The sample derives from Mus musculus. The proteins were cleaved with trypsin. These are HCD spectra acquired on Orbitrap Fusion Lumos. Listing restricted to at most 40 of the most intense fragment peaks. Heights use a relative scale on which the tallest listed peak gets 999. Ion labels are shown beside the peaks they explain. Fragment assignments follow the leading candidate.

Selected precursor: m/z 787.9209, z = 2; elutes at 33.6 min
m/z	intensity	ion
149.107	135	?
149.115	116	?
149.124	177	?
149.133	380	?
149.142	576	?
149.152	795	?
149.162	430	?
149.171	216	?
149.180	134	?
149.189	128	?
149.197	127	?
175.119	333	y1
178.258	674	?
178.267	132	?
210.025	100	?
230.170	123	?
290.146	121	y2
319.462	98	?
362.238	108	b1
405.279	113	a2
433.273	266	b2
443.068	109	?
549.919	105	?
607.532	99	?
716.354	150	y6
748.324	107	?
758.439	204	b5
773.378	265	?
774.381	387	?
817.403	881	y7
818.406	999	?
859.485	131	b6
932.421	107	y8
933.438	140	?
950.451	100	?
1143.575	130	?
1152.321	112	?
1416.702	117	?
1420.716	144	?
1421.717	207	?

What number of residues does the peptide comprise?
12 residues long.

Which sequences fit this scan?
[TMTpro]-GAPLN[Deamidated]TPVTEDR (99%)

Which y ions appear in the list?
y1, y2, y6, y7 and y8.